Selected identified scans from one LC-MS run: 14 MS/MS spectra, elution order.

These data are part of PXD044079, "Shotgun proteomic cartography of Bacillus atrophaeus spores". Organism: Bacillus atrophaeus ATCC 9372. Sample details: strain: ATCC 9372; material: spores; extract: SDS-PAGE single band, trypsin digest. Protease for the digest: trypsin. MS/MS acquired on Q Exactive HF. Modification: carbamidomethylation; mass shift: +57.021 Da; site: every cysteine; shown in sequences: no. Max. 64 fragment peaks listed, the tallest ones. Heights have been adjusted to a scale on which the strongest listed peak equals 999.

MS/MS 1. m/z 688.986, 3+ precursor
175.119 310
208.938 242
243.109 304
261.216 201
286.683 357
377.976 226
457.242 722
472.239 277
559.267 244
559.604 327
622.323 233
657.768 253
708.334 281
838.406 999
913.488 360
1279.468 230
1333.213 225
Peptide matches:
#1 NGAM(+15.99)PYGDKSDPEDIRQR	high, 90%
Neutral mass: 2063.936 Da
Explained peaks: 175.119 [y1] | 243.109 [b3] | 286.683 [y4++] | 457.242 [y7++] | 622.323 [y10++] | 708.334 [y12++] | 838.406 [y14++] | 913.488 [y7]

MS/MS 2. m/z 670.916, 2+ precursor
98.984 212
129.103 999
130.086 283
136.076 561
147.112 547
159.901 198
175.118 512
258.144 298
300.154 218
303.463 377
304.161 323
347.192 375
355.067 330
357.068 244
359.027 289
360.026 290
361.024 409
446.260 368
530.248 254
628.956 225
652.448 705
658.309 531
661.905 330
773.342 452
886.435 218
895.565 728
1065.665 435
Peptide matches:
#1 RLAVLVKDVAEK	high, 90%
Neutral mass: 1339.817 Da
Explained peaks: 129.103 [y1-H2O] | 130.086 [y1-NH3] | 147.112 [y1] | 258.144 [y2-H2O] | 300.154 [int. VAE] | 347.192 [y3] | 446.260 [y4] | 652.448 [b6] | 661.905 [p-H2O++] | 895.565 [b8] | 1065.665 [b10]

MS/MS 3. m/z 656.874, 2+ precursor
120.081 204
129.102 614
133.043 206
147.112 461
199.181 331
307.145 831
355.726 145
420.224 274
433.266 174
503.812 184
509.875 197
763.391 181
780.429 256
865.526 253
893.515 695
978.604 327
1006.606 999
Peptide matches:
#1 ILERNPGLLCK	high, 90%
Neutral mass: 1311.733 Da
Explained peaks: 129.102 [y1-H2O] | 133.043 [imm C(cam)] | 147.112 [y1] | 199.181 [a2] | 307.145 [y2] | 420.224 [y3] | 503.812 [b9++] | 780.429 [b7] | 865.526 [a8] | 893.515 [b8] | 978.604 [a9] | 1006.606 [b9]

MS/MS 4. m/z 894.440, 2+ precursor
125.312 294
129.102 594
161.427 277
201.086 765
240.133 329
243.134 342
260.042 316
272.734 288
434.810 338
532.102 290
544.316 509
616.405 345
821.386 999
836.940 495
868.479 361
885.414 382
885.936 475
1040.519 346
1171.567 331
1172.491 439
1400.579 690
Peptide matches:
#1 DANAERDVEGDVEKIK	high, 90%
Neutral mass: 1786.865 Da
Explained peaks: 129.102 [y1-H2O] | 616.405 [y5] | 821.386 [b15++] | 836.940 [y15++] | 885.936 [p-NH3++] | 1172.491 [b11] | 1400.579 [b13]

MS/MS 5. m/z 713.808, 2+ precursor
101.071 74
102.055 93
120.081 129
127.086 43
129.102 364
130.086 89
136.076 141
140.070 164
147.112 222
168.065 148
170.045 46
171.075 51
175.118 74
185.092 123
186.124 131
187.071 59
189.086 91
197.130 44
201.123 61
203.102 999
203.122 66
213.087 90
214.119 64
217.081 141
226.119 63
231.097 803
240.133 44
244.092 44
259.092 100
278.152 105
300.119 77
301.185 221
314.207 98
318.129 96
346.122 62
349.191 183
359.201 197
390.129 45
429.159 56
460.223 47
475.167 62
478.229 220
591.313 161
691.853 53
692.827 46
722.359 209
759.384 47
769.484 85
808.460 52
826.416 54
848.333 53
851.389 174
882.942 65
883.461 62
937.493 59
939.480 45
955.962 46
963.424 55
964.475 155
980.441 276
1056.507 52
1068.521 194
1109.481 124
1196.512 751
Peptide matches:
#1 TESEEEMLEAMK	very high, 99%
Neutral mass: 1425.601 Da
Explained peaks: 102.055 [imm E] | 129.102 [y1-H2O] | 130.086 [y1-NH3] | 147.112 [y1] | 189.086 [int. ES-CO] | 203.102 [a2] | 213.087 [b2-H2O] | 217.081 [int. ES] | 231.097 [b2] | 259.092 [int. EE] | 278.152 [y2] | 300.119 [b3-H2O] | 318.129 [b3] | 346.122 [int. ESE] | 349.191 [y3] | 390.129 [int. EEM] | 429.159 [b4-H2O] | 460.223 [y4-H2O] | 475.167 [int. ESEE] | 478.229 [y4] | 591.313 [y5] | 722.359 [y6] | 851.389 [y7] | 980.441 [y8] | 1109.481 [y9] | 1196.512 [y10]

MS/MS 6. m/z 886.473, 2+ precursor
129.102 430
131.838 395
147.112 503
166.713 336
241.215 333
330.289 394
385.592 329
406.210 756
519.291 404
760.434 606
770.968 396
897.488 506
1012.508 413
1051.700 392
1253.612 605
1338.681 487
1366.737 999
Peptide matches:
#1 GSLATVRPDDLGAICVK	high, 90%
Neutral mass: 1770.931 Da
Explained peaks: 129.102 [y1-H2O] | 147.112 [y1] | 406.210 [y3] | 519.291 [y4] | 760.434 [y7] | 897.488 [b9] | 1012.508 [b10] | 1366.737 [b14]

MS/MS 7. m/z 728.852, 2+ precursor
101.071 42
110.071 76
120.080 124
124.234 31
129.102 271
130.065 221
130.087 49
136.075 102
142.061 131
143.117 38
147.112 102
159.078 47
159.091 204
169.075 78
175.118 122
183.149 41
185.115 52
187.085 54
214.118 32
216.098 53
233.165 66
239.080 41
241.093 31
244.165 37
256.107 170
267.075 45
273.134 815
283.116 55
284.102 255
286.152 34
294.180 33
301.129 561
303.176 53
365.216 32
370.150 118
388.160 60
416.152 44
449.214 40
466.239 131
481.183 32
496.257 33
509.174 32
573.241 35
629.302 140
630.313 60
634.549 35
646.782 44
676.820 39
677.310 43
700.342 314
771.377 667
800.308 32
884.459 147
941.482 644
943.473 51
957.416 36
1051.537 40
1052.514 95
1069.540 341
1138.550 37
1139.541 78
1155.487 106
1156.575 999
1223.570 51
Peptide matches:
#1 NWSQGIAAYYQR	very high, 99%
Neutral mass: 1455.689 Da
Explained peaks: 101.071 [imm Q] | 136.075 [imm Y] | 159.091 [imm W] | 175.118 [y1] | 216.098 [int. SQ] | 273.134 [a2] | 283.116 [b2-H2O] | 284.102 [b2-NH3] | 286.152 [y2-NH3] | 301.129 [b2] | 303.176 [y2] | 370.150 [b3-H2O] | 388.160 [b3] | 449.214 [y3-NH3] | 466.239 [y3] | 573.241 [b5] | 629.302 [y4] | 700.342 [y5] | 771.377 [y6] | 884.459 [y7] | 941.482 [y8] | 1052.514 [y9-NH3] | 1069.540 [y9] | 1138.550 [y10-H2O] | 1139.541 [y10-NH3] | 1156.575 [y10]

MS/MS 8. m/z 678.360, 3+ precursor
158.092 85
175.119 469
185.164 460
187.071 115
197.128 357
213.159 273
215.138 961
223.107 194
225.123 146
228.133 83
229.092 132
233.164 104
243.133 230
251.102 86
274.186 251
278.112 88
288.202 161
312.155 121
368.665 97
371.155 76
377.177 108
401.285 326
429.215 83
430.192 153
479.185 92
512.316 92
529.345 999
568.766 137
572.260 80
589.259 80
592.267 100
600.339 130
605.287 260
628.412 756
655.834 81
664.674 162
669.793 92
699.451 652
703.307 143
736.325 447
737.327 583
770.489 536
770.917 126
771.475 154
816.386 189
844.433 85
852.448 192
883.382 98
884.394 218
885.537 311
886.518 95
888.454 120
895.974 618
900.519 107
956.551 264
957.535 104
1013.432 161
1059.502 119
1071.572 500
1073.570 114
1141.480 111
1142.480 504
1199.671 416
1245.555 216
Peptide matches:
#1 ELSYNNIKDADAAVQIIR	very high, 99%
Neutral mass: 2032.058 Da
Explained peaks: 158.092 [y1-NH3] | 175.119 [y1] | 187.071 [int. DA] | 215.138 [a2] | 223.107 [int. SY-CO] | 225.123 [b2-H2O] | 228.133 [int. NI] | 229.092 [int. NN] | 243.133 [b2] | 251.102 [int. SY] | 278.112 [int. YN] | 288.202 [y2] | 312.155 [b3-H2O] | 401.285 [y3] | 430.192 [int. KDAD] | 479.185 [int. SYNN] | 512.316 [y4-NH3] | 529.345 [y4] | 589.259 [b5-H2O] | 600.339 [y11++] | 628.412 [y5] | 699.451 [y6] | 703.307 [b6-H2O] | 770.489 [y7] | 770.917 [y14++] | 816.386 [b7-H2O] | 852.448 [y15++] | 895.974 [y16++] | 956.551 [y9] | 1059.502 [b9-H2O] | 1071.572 [y10] | 1199.671 [y11]

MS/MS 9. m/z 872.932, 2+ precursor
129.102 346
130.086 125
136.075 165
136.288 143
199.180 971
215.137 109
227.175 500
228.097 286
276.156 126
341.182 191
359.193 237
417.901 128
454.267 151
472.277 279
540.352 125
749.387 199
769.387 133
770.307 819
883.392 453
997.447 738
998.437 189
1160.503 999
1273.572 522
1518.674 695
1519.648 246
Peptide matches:
#1 LISSALYNLGNCYEK	very high, 99%
Neutral mass: 1743.849 Da
Explained peaks: 129.102 [y1-H2O] | 130.086 [y1-NH3] | 136.075 [imm Y] | 199.180 [a2] | 227.175 [b2] | 276.156 [y2] | 359.193 [int. ISSA] | 454.267 [b5-H2O] | 472.277 [b5] | 770.307 [y6] | 883.392 [y7] | 997.447 [y8] | 1160.503 [y9] | 1273.572 [y10] | 1518.674 [y13]

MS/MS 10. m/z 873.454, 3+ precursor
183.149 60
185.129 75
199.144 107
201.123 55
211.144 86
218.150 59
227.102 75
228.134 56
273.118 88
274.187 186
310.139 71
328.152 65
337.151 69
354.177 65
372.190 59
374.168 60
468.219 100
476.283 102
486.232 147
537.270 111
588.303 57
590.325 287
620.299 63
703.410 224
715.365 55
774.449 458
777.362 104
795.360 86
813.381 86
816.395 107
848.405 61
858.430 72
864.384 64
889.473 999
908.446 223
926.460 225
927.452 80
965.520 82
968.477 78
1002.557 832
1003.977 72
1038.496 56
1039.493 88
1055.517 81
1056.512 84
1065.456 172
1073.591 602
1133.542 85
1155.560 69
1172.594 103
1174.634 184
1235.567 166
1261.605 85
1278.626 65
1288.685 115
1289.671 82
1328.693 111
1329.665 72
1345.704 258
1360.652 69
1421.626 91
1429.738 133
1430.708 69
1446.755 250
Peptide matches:
#1 ENKNPETIFVTGNTAIDALNTTVR	very high, 99%
Neutral mass: 2617.340 Da
Explained peaks: 185.129 [int. AI] | 201.123 [int. VT] | 227.102 [int. PE] | 228.134 [int. LN] | 273.118 [int. TGN] | 274.187 [y2] | 310.139 [int. PET-H2O] | 328.152 [int. PET] | 354.177 [b3-H2O] | 372.190 [b3] | 374.168 [int. TGNT] | 468.219 [b4-H2O] | 476.283 [y4] | 486.232 [b4] | 537.270 [b9++] | 588.303 [int. PETIF] | 590.325 [y5] | 703.410 [y6] | 715.365 [y14-NH3++] | 774.449 [y7] | 795.360 [b7-H2O] | 813.381 [b7] | 889.473 [y8] | 908.446 [b8-H2O] | 926.460 [b8] | 1002.557 [y9] | 1055.517 [b9-H2O] | 1056.512 [b9-NH3] | 1073.591 [y10] | 1155.560 [b10-NH3] | 1172.594 [b10] | 1174.634 [y11] | 1288.685 [y12] | 1328.693 [y13-NH3] | 1345.704 [y13] | 1429.738 [y14-NH3] | 1446.755 [y14]

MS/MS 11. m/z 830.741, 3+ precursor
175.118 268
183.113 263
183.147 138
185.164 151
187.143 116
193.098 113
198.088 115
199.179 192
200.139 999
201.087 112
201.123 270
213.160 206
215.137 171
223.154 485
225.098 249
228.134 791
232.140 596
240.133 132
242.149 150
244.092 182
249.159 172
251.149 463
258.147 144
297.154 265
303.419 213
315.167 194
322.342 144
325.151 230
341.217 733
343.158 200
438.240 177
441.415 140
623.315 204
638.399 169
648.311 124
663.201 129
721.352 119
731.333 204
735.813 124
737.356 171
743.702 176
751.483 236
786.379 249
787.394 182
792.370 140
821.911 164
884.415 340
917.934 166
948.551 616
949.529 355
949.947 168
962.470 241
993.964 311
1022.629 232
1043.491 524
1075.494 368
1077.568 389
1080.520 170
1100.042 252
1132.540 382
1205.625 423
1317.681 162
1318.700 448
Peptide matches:
#1 NLIYGSNNLNDKM(+15.99)IFNYLDGR	high, 90%
Neutral mass: 2489.201 Da
Explained peaks: 175.118 [y1] | 200.139 [a2] | 228.134 [b2] | 232.140 [y2] | 341.217 [b3] | 343.158 [int. LND] | 623.315 [y5] | 737.356 [y6] | 884.415 [y7] | 993.964 [y17++] | 1075.494 [y18++]

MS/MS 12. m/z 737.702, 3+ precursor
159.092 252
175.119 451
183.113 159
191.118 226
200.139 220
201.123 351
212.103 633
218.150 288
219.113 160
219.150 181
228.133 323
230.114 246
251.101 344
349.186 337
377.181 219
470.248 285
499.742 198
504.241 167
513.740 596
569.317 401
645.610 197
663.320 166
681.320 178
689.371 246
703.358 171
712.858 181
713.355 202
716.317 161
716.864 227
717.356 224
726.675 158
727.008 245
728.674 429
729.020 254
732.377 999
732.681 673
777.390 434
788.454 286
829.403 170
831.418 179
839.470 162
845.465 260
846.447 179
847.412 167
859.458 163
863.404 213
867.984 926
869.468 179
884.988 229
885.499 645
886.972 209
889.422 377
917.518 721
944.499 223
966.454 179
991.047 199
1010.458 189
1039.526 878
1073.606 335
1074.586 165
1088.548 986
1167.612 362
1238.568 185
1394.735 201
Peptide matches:
#1 DYNQVKDFIDQIYVTHGR	very high, 99%
Neutral mass: 2210.084 Da
Explained peaks: 175.119 [y1] | 251.101 [a2] | 470.248 [y4] | 504.241 [int. FIDQ] | 569.317 [y5] | 732.377 [y6] | 845.465 [y7] | 1010.458 [b8] | 1039.526 [y17-H2O++] | 1088.548 [y9] | 1238.568 [b10]

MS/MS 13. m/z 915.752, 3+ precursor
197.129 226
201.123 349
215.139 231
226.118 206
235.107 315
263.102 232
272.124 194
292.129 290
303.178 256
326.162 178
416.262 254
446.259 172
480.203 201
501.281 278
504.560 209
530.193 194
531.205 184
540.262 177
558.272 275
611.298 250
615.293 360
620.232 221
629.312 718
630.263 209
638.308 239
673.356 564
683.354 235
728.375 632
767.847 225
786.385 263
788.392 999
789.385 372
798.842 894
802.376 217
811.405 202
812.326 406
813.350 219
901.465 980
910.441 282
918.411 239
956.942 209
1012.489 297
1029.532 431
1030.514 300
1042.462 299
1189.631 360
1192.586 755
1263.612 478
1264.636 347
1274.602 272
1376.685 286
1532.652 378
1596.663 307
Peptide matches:
#1 DFNNEQNYSEQIAYQIDQEIQR	high, 90%
Neutral mass: 2744.234 Da
Explained peaks: 235.107 [a2] | 263.102 [b2] | 303.178 [y2] | 416.262 [y3] | 620.232 [b5] | 673.356 [y5] | 788.392 [y6] | 901.465 [y7] | 1012.489 [y8-NH3] | 1029.532 [y8] | 1192.586 [y9] | 1263.612 [y10]

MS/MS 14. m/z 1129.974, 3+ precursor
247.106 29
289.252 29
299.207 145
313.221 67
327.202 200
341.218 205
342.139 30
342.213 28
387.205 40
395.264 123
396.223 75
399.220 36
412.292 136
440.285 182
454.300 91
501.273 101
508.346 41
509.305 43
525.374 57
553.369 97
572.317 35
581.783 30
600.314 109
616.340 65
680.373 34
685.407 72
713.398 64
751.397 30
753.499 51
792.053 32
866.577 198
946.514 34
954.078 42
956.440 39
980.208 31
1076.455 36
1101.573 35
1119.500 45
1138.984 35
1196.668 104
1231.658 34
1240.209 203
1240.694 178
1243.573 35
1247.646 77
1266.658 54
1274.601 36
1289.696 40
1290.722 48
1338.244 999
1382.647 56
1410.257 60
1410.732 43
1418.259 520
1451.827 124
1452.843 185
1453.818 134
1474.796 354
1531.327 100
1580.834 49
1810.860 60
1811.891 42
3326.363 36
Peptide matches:
#1 VGGLILCPVSGTAQETALRLEQLDIPVVLAVR	high, 90%
Neutral mass: 3386.900 Da
Explained peaks: 299.207 [a4] | 327.202 [b4] | 341.218 [int. GGLI] | 387.205 [int. ILC] | 412.292 [a5] | 440.285 [b5] | 525.374 [a6] | 553.369 [b6] | 685.407 [a7] | 713.398 [b7] | 753.499 [y7] | 866.577 [y8] | 1196.668 [y22++] | 1231.658 [y23-NH3++] | 1240.209 [y23++] | 1338.244 [y25++] | 1418.259 [y26++] | 1474.796 [y27++] | 1531.327 [y28++]